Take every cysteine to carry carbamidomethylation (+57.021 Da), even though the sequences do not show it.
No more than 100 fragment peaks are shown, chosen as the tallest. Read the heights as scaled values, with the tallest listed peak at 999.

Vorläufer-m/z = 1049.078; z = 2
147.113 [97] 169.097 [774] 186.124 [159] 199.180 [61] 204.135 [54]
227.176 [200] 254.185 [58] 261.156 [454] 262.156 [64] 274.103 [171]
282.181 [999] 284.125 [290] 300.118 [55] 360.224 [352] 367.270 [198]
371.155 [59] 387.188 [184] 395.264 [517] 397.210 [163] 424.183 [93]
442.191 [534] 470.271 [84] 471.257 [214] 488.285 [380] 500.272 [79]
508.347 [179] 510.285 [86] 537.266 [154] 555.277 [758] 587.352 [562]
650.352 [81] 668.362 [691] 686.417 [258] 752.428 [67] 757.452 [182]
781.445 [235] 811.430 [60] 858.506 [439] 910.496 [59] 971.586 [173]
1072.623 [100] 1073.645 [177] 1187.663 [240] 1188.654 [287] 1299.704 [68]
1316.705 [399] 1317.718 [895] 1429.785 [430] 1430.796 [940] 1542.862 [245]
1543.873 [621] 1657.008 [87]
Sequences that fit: {"SADPALLIEDTITAVVQVGGK": "99%"}
Molecular formula: C92H157N23O32; Share of listed intensity explained: 73%; Backbone bonds with an ion: 18 of 20; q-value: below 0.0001
Marked peaks: 147.113 -> y1 | 169.097 -> internal PA | 186.124 -> y2-H2O | 199.180 -> internal LL-CO | 204.135 -> y2 | 227.176 -> internal LL | 261.156 -> y3 | 274.103 -> b3 | 282.181 -> internal PAL | 284.125 -> internal ADP | 360.224 -> y4 | 371.155 -> b4 | 395.264 -> internal PALL | 397.210 -> internal DPAL | 424.183 -> b5-H2O | 442.191 -> b5 | 471.257 -> y5-NH3 | 488.285 -> y5 | 508.347 -> internal PALLI | 537.266 -> b6-H2O | 555.277 -> b6 | 587.352 -> y6 | 650.352 -> b7-H2O | 668.362 -> b7 | 686.417 -> y7 | 757.452 -> y8 | 781.445 -> b8 | 858.506 -> y9 | 910.496 -> b9 | 971.586 -> y10 | 1072.623 -> y11 | 1187.663 -> y12 | 1316.705 -> y13 | 1429.785 -> y14 | 1542.862 -> y15

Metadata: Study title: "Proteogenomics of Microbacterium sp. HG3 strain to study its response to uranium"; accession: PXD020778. The biological material was derived from Microbacterium sp. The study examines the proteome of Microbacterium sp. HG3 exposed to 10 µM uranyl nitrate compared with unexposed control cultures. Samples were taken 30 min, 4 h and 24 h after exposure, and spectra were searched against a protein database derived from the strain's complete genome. Proteolysis: trypsin. The spectra were recorded on Q Exactive HF.